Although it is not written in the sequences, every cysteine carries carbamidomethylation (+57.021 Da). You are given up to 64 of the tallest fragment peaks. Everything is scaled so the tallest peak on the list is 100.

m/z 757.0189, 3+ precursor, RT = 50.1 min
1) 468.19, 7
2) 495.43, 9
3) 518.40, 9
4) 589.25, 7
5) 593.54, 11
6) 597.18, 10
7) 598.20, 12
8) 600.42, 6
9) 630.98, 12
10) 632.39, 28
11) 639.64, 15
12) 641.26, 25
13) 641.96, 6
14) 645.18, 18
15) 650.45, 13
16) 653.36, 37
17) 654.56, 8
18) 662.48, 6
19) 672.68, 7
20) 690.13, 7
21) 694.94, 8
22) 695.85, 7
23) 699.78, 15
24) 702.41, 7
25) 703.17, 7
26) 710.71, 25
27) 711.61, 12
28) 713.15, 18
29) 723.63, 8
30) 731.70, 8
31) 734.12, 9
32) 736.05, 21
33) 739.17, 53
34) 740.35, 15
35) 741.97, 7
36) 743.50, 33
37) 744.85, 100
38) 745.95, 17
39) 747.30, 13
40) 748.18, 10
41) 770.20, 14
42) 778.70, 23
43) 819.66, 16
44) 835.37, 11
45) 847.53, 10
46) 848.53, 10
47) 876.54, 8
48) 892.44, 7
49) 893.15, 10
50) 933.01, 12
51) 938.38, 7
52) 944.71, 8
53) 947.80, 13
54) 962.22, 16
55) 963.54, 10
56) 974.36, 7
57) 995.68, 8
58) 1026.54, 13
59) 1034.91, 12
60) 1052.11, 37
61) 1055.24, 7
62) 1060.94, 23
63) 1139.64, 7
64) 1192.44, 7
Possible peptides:
  SLDGLNLASVDEM(+15.99)YINNNDR: confident, 99%
PTMs: oxidation on M13
Calculated monoisotopic mass: 2268.0328 Da
Error: +0.9 ppm
Cleavages seen: 9 of 19
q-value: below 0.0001
Order not fixed by the main ion series: S1-L2, D3-L5, D11-I15, N17-R20
Matched peaks: 468.19 is b5-H2O | 518.40 is y4 | 600.42 is b6 | 632.39 is y5 | 650.45 is y10^2 | 699.78 is y11^2 | 743.50 is y12^2 | 778.70 is y13^2 | 819.66 is b15^2 | 835.37 is y14^2 | 876.54 is b16^2 | 892.44 is y15^2 | 1034.91 is y18^2

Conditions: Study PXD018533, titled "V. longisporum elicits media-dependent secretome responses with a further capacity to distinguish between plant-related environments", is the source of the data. The specimen is from Verticillium longisporum. Conditions of this sample: strain: Vl43; material: culture supernatant (exoproteome); medium: simulated xylem medium; time: 4 days in test medium after 4 days pre-culture. The protein sample was treated with trypsin for digestion. The instrument was LTQ Orbitrap Velos, and the fragmentation method was CID. Expect fragment mass errors of up to 0.5 m/z.